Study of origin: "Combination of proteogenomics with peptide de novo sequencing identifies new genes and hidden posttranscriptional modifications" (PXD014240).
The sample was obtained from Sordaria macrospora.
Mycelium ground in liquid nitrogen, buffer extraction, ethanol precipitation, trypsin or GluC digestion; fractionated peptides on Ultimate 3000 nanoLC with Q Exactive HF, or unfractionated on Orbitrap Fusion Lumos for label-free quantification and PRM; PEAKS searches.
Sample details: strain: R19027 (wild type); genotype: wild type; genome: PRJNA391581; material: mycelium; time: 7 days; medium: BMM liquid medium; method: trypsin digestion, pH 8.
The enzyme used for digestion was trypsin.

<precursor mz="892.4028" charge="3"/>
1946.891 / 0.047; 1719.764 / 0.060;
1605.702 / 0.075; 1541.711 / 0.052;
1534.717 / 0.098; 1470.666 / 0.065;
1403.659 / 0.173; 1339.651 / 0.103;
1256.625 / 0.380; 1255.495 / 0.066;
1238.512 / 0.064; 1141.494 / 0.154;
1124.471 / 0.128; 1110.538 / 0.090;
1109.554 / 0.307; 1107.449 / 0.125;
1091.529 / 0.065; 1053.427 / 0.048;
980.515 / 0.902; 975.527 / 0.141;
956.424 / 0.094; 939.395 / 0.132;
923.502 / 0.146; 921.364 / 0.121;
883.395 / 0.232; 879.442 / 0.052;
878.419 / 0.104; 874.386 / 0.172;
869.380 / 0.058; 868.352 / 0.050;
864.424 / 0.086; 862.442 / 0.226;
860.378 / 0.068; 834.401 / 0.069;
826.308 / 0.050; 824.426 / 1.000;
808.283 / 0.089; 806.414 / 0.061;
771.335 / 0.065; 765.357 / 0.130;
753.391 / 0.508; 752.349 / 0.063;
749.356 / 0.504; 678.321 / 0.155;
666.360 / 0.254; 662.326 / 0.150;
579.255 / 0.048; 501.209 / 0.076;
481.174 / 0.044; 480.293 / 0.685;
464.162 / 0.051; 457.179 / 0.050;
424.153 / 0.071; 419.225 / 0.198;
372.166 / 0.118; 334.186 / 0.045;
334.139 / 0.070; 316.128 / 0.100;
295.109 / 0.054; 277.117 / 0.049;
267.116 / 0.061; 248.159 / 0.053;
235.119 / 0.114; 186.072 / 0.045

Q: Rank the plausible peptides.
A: GQWENNNLNAMM[+15.9949]FEGVASGEPHVK [95%]

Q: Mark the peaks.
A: 235.119 (int. PH), 267.116 (int. M[+15.9949]F-CO), 277.117 (int. FE), 295.109 (int. M[+15.9949]F), 316.128 (int. WE), 334.139 (int. FEG), 334.186 (int. PHV), 372.166 (b3), 424.153 (int. M[+15.9949]FE), 464.162 (int. NAMM[+15.9949]), 480.293 (y4), 481.174 (int. M[+15.9949]FEG), 501.209 (b4), 666.360 (y6), 753.391 (y7), 806.414 (y8-H2O), 824.426 (y8), 826.308 (b7-NH3), 860.378 (y16²⁺), 923.502 (y9), 939.395 (b8-NH3), 956.424 (b8), 980.515 (y10), 1053.427 (b9-NH3), 1091.529 (y11-H2O), 1109.554 (y11), 1124.471 (b10-NH3), 1141.494 (b10), 1255.495 (b11-NH3), 1256.625 (y12), 1403.659 (y13), 1534.717 (y14), 1719.764 (y16), 1946.891 (y18)

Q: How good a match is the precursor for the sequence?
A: With a calculated m/z of 892.4041, the error comes to -1.4 ppm.

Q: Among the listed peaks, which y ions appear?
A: y4, y6, y7, y8, y9, y10, y11, y12, y13, y14, y16 and y18.